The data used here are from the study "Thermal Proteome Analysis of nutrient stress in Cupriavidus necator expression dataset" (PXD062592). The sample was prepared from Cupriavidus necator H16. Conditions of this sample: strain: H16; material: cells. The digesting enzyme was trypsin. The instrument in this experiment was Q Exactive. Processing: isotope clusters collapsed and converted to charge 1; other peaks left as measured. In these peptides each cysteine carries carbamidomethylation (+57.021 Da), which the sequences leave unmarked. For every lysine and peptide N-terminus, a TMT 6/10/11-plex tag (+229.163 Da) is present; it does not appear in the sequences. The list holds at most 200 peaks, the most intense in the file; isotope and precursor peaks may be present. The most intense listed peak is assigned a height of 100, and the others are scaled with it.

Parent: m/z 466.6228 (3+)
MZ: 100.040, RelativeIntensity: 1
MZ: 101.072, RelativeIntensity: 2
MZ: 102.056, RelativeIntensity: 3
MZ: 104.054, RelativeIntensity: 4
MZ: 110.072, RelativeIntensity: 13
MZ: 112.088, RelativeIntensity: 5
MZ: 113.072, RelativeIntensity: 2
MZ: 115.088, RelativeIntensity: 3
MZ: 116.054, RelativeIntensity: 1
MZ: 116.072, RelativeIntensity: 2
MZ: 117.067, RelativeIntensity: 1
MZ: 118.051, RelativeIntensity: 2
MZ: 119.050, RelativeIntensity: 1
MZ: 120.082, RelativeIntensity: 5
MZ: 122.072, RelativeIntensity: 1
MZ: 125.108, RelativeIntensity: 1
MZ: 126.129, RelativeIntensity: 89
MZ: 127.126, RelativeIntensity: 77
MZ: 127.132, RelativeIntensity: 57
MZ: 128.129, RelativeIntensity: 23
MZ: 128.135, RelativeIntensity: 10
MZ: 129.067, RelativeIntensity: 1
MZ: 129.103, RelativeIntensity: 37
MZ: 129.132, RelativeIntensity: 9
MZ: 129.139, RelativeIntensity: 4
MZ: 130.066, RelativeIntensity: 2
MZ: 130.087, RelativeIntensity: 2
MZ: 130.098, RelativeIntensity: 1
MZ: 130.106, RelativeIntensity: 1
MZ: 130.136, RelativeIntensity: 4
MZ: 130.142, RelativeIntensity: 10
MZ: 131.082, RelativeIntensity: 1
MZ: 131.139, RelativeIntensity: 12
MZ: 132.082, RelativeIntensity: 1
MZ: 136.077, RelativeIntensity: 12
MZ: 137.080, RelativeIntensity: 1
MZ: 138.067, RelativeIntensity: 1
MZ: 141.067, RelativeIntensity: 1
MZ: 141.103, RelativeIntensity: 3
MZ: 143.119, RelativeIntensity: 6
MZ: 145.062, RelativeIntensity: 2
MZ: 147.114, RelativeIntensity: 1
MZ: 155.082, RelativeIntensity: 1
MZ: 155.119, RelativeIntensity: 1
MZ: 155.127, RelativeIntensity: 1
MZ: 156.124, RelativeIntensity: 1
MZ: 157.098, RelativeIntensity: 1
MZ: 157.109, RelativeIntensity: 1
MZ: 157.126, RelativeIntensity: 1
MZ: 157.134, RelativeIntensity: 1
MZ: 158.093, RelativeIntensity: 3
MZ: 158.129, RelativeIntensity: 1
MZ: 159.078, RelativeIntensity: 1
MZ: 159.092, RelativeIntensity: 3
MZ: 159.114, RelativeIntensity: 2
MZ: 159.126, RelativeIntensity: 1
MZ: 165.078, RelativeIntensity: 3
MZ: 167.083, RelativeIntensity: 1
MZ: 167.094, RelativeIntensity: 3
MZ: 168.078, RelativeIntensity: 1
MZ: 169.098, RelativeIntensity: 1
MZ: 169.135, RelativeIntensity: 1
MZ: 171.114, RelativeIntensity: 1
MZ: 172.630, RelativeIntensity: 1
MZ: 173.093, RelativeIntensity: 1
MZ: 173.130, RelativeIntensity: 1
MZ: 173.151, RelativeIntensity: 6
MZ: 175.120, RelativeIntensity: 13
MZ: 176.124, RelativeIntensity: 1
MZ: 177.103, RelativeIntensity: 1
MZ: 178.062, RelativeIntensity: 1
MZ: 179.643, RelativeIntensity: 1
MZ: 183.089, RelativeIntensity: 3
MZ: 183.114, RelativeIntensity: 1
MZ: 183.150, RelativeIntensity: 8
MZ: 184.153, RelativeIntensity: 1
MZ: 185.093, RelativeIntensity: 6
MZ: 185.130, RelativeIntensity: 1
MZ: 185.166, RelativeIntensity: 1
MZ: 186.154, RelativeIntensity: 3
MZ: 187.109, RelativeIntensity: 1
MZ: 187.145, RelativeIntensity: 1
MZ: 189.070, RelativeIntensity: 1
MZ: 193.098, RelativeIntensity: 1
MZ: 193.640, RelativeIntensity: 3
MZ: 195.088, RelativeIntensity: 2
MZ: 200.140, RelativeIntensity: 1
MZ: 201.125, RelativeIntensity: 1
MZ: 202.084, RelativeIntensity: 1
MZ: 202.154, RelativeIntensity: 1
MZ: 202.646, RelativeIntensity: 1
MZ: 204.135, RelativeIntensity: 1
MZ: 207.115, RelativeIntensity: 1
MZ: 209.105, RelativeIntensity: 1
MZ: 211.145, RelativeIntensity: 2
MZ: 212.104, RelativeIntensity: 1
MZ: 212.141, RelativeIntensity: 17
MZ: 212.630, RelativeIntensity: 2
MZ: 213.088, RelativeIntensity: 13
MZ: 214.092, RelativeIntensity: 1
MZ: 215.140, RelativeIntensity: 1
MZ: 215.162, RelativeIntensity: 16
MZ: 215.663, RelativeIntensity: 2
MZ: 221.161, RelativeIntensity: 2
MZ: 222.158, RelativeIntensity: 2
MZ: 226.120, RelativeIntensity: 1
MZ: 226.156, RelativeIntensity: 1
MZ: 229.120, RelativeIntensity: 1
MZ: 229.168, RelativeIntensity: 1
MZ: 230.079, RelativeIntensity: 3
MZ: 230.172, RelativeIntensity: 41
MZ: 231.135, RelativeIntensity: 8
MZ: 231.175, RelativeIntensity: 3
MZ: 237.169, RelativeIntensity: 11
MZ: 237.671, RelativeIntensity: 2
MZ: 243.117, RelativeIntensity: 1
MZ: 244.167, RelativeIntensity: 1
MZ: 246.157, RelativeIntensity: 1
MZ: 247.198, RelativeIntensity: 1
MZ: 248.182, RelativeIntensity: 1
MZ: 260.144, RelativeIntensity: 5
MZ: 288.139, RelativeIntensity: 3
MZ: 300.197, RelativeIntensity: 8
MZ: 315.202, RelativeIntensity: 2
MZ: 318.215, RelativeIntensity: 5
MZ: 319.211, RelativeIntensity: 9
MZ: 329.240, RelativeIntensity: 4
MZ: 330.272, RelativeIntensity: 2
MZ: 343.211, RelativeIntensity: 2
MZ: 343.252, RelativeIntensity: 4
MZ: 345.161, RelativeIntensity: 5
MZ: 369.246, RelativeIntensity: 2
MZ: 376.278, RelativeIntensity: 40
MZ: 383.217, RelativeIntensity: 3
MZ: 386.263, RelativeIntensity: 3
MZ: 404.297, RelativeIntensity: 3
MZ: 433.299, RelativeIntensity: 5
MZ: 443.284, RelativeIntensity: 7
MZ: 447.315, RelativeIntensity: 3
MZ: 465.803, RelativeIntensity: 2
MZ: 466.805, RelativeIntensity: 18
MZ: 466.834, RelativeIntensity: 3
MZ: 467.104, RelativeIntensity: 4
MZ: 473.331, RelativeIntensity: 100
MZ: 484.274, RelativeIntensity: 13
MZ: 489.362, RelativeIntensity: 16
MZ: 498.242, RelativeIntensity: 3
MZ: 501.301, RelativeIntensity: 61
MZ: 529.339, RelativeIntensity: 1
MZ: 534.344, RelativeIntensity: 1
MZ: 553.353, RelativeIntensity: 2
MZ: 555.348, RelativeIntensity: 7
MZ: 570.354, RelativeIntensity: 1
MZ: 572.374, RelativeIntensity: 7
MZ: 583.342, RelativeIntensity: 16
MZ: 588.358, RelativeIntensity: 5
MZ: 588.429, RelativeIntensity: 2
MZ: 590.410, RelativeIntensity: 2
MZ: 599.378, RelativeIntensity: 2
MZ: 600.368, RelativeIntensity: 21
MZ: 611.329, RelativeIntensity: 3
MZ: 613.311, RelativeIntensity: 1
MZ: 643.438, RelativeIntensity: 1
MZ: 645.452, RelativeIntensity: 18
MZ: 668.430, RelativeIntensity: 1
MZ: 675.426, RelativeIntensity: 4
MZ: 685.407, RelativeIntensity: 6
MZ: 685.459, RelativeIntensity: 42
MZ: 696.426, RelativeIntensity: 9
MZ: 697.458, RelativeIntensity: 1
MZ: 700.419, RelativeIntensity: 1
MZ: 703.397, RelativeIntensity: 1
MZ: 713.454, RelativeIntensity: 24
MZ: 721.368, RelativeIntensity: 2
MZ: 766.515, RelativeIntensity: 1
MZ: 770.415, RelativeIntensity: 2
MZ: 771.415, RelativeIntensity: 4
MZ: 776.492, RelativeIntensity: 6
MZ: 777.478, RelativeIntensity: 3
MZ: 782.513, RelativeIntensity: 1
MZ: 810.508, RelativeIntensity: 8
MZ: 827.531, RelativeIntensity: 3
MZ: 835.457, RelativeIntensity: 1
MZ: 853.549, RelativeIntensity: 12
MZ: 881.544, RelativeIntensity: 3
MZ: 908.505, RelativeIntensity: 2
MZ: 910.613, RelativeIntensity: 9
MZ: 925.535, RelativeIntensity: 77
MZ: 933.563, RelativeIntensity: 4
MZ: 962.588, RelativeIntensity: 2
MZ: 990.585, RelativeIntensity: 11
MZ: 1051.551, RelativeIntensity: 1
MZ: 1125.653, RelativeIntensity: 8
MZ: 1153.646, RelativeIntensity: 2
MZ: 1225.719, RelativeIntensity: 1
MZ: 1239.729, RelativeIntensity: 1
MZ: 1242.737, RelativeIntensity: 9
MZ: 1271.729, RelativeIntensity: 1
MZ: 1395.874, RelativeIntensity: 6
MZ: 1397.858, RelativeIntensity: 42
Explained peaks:
112.088 imm. R-NH3
126.129 tag reporter
127.126 tag reporter
127.132 tag reporter
128.129 tag reporter
128.135 tag reporter
129.132 tag reporter
129.139 tag reporter
130.136 tag reporter
130.142 tag reporter
131.139 tag reporter
183.150 int. LP-CO
184.153 int. LP-CO M+1
185.093 int. PD-CO
193.640 b1(2+)
211.145 int. LP
213.088 int. PD
214.092 int. PD M+1
230.172 tag ion
231.175 tag ion M+1
237.169 y2(2+)
237.671 y2(2+) M+1
343.211 y4(2+)
376.278 y1
473.331 y2
484.274 b2-NH3
501.301 b2
572.374 a3
583.342 b3-NH3
588.358 y3
600.368 b3
685.407 y4
685.459 a4
696.426 b4-NH3
713.454 b4
782.513 a5
810.508 b5
908.505 b6-NH3
925.535 b6
1397.858 precursor
Candidate: RDVLPDPK
Reliability: 99%
Modifications: only the fixed ones | Elemental formula: C57[13C]8H110N14[15N]2O17 | Theoretical neutral mass: 1396.8444 Da | Protein: Small ribosomal subunit protein uS7 (rpsG, Q0K610) | Residues: 10-17 | Protein's organism: Cupriavidus necator | Observed mass: 1396.847 Da | Residues whose order the peaks leave open: none